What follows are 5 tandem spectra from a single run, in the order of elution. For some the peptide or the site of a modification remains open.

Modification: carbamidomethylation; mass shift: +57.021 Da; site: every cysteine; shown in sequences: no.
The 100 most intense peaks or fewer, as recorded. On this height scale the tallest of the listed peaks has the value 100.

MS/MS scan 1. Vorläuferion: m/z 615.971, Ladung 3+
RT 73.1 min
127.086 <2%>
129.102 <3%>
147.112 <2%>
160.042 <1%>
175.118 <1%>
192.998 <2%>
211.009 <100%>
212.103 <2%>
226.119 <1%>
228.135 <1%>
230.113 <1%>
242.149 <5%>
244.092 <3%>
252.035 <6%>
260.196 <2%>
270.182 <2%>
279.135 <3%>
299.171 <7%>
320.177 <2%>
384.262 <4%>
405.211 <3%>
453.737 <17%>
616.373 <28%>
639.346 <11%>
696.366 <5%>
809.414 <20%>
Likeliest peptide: TGP(ox)P(ox)GPSGISGPP(ox)GPP(ox)GPAGK (prob. 0.15) / TGPP(ox)GP(ox)SGISGPP(ox)GPP(ox)GPAGK (prob. 0.15)
Positional isomers that this scan does not fully resolve.
Peak identities for the leading candidate:
* 147.112 = y1+
* 639.346 = y7+
* 320.177 = y7++
* 696.366 = y8+
* 809.414 = y9+
* 405.211 = y9++
* 453.737 = y10++
* 129.102 = y1-H2O+
* 226.119 = int GPA

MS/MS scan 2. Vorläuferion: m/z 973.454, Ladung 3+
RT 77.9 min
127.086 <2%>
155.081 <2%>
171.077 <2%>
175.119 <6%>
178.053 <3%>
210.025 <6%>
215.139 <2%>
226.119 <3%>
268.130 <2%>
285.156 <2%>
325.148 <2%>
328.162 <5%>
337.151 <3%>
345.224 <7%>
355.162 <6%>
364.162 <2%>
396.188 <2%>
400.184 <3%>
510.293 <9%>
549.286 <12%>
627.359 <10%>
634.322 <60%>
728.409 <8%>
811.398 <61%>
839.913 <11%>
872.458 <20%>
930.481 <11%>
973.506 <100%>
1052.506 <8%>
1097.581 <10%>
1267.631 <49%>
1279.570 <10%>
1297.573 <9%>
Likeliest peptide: GPTGSP(ox)GTSGPP(ox)GSAGPP(ox)GSP(ox)GPQGSTGPQGIR (prob. 0.35)
Peak identities:
* 175.119 = y1+
* 345.224 = y3+
* 627.359 = y6+
* 728.409 = y7+
* 872.458 = y9+
* 1097.581 = y11+
* 549.286 = y11++
* 1267.631 = y13+
* 634.322 = y13++
* 811.398 = y17++
* 839.913 = y18++
* 1052.506 = y23++
* 155.081 = b2+
* 400.184 = b5+
* 1297.573 = b16+
* 1279.570 = b16-H2O+
* 127.086 = a2+
* 171.077 = int P(ox)G
* 226.119 = int PQ
* 268.130 = int GPP(ox)
* 325.148 = int GPP(ox)G
* 355.162 = int SGPP(ox)
* 396.188 = int P(ox)GPQ

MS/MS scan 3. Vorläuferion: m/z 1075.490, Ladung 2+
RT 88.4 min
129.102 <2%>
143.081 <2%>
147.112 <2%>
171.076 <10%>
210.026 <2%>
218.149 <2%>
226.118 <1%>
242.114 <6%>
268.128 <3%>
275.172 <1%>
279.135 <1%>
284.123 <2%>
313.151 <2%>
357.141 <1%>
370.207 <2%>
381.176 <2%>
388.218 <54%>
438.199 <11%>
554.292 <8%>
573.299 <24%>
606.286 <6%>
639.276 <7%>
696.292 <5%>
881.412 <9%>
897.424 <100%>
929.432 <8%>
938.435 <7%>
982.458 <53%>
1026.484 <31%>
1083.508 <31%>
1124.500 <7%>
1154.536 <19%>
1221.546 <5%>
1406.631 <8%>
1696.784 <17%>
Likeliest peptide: GEP(ox)GPP(ox)GPAGFAGPP(ox)GADGQP(ox)GAK (prob. 0.70)
Peak identities:
* 147.112 = y1+
* 218.149 = y2+
* 275.172 = y3+
* 388.218 = y4+
* 573.299 = y6+
* 929.432 = y10+
* 1026.484 = y11+
* 1083.508 = y12+
* 1154.536 = y13+
* 1696.784 = y19+
* 897.424 = y20++
* 982.458 = y22++
* 357.141 = b4+
* 1124.500 = b13+
* 1221.546 = b14+
* 129.102 = y1-H2O+
* 370.207 = y4-H2O+
* 143.081 = int P(ox)G-CO
* 171.076 = int P(ox)G
* 226.118 = int GPA
* 242.114 = int QP(ox)
* 268.128 = int P(ox)GP
* 381.176 = int P(ox)GPP(ox)
* 438.199 = int P(ox)GPP(ox)G

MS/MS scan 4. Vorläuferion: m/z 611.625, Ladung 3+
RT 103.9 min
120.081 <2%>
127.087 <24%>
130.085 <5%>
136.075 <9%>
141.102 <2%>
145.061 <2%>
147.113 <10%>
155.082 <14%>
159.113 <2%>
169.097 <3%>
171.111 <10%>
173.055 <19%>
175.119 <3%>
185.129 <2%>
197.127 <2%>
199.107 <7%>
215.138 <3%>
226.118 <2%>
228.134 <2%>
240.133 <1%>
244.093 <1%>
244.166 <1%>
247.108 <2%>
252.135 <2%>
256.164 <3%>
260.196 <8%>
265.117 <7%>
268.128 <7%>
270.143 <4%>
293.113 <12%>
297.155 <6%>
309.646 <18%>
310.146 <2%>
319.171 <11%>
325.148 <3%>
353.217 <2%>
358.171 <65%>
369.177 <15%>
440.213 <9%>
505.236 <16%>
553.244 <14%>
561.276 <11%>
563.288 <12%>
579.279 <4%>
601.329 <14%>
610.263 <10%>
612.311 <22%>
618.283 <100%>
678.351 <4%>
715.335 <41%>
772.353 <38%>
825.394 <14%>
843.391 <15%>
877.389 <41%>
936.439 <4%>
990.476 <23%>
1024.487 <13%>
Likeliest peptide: GPP(ox)GPMGPP(ox)GLAGPP(ox)GESGR (prob. 0.65)
Peak identities:
* 175.119 = y1+
* 319.171 = y3+
* 505.236 = y5+
* 618.283 = y6+
* 309.646 = y6++
* 715.335 = y7+
* 358.171 = y7++
* 772.353 = y8+
* 843.391 = y9+
* 155.082 = b2+
* 268.128 = b3+
* 325.148 = b4+
* 553.244 = b6+
* 877.389 = b10+
* 990.476 = b11+
* 825.394 = y9-H2O+
* 127.087 = a2+
* 240.133 = a3+
* 297.155 = a4+
* 145.061 = int SG
* 171.111 = int GL
* 185.129 = int LA
* 226.118 = int AGP
* 310.146 = y6++ iso1

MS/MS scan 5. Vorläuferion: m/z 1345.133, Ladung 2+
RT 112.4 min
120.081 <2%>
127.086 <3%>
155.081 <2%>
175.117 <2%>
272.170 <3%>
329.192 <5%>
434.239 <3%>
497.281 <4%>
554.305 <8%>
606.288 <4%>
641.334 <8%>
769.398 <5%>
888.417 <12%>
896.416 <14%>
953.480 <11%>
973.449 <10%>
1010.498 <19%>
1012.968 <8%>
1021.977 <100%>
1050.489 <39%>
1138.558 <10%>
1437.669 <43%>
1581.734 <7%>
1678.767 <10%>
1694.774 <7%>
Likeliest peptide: GFSGLQGPP(ox)GPPGSP(ox)GEQGPSGASGPAGPR (prob. 0.50) / GFSGLQGPPGPP(ox)GSP(ox)GEQGPSGASGPAGPR (prob. 0.25)
Positional isomers that this scan does not fully resolve.
Peak identities for the leading candidate:
* 175.117 = y1+
* 272.170 = y2+
* 329.192 = y3+
* 497.281 = y5+
* 554.305 = y6+
* 641.334 = y7+
* 769.398 = y9+
* 953.480 = y11+
* 1010.498 = y12+
* 1138.558 = y13+
* 1437.669 = y16+
* 1581.734 = y18+
* 1678.767 = y19+
* 888.417 = y20++
* 973.449 = y22++
* 1021.977 = y23++
* 1050.489 = y24++
* 1012.968 = y23-H2O++
* 896.416 = b10-H2O+
* 127.086 = int GP-CO
* 155.081 = int GP
* 120.081 = imm F

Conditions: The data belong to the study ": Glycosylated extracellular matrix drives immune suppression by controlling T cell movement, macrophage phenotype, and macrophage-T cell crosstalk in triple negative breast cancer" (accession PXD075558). This sample is of Homo sapiens origin. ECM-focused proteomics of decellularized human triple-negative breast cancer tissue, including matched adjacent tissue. Protease for the digest: trypsin. MS instrument: Q Exactive.